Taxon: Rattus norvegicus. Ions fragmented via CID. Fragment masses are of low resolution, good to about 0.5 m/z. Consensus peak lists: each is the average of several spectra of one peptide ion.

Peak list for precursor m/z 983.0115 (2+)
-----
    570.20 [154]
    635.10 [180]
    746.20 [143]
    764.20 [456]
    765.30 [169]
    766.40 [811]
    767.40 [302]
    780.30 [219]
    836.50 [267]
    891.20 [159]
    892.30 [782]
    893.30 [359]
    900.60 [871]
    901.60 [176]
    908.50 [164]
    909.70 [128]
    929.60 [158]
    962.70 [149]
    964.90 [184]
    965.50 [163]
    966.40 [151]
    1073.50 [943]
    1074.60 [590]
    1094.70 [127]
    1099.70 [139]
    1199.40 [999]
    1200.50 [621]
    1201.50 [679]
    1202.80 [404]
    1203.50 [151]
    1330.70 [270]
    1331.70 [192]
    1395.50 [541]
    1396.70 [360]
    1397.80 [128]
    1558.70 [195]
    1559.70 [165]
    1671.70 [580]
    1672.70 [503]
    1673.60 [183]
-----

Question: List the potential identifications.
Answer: VFDSWEKPPLPVYIQF [very high, 99%]

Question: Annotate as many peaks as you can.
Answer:
ion	m/z
y4	570.20
b5	635.10
b6-H2O	746.20
b6	764.20
b6 13C	765.30
y6	766.40
y6 13C	767.40
b14(2+)	836.50
b7	892.30
b7 13C	893.30
b15(2+)	900.60
y9	1073.50
y9 13C	1074.60
b10	1199.40
b10 13C	1200.50
y10	1201.50
y11	1330.70
y11 13C	1331.70
b12	1395.50
b12 13C	1396.70
b13	1558.70
b13 13C	1559.70
b14	1671.70
b14 13C	1672.70